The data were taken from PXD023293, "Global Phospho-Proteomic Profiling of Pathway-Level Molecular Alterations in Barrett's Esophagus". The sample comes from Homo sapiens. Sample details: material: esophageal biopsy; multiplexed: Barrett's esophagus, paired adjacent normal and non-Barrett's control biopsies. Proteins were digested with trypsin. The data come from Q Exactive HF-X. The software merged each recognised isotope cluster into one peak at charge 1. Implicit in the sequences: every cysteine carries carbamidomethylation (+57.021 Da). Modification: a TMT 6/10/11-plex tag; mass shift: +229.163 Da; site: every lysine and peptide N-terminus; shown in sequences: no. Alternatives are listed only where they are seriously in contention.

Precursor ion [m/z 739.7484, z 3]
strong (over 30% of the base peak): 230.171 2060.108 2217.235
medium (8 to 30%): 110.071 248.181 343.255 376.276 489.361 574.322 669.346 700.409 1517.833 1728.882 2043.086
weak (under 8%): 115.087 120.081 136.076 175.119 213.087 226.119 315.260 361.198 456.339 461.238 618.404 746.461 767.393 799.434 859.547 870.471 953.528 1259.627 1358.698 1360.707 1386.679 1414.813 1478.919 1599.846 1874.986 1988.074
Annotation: 376.276 y1 | 489.361 y2 | 618.404 y3 | 746.461 y4 | 859.547 y5 | 1517.833 y11 | 1874.986 y14 | 343.255 b1 | 456.339 b2 | 700.409 b4 | 1259.627 b9 | 1358.698 b10 | 1599.846 b12 | 1728.882 b13 | 953.528 b7-NH3 | 315.260 a1 | 2217.235 p | 230.171 cleaved tag
Candidate sequences:
  LIEDGRGCEVIQEIK, confident
Mods: only the fixed ones; Calculated monoisotopic mass: 2216.2240 Da; Error: -0.3 ppm; Share of listed intensity explained: 57%; Taxon: Homo sapiens; Precursor neutral mass: 2216.223 Da